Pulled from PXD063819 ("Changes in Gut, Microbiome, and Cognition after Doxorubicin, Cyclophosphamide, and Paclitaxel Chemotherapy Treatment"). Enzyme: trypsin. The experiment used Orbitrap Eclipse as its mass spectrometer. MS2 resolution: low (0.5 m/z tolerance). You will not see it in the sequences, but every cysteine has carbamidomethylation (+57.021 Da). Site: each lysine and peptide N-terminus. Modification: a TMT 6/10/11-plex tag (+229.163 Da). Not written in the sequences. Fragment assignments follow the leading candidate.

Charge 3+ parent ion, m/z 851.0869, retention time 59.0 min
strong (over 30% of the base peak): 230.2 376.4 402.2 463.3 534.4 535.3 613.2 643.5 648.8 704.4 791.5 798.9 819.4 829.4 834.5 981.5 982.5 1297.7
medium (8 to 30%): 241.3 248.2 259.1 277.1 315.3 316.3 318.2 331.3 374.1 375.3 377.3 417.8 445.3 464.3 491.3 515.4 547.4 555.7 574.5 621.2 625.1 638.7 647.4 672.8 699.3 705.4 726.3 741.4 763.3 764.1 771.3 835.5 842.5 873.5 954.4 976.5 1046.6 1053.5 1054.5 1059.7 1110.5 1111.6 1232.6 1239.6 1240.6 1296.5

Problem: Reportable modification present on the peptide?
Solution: Reportable modification: yes; oxidation on M3.

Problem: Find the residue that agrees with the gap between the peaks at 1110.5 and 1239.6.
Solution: The residue matching the gap of 129.1 is glutamate (E), residue mass 129.0.

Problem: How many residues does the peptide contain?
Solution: It has 20 residues.

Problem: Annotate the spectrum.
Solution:
376.4 y1
463.3 y2
534.4 y3
647.4 y4
704.4 y5
791.5 y6
1053.5 y8
547.4 b3
763.3 b5
834.5 b6
981.5 b7
1110.5 b8
1239.6 b9
1296.5 b10
648.8 b10^2
445.3 y2-H2O
315.3 a1
464.3 y2+i
535.3 y3+i
705.4 y5+i
764.1 b5+i
835.5 b6+i
982.5 b7+i
1054.5 y8+i
1240.6 b9+i

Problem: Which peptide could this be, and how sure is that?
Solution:
  LGM(+15.99)TDAFEEGMADFSGIASK - very strong, 99%

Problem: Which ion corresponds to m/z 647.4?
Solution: The identity of the m/z 647.4 peak is y4: the last 4 residues (IASK), charge 1+.

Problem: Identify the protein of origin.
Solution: NK13 (Serpinb6b, O08804), residues 291 to 310.

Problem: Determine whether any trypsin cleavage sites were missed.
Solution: No.

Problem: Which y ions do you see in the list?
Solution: y1, y2, y3, y4, y5, y6 and y8.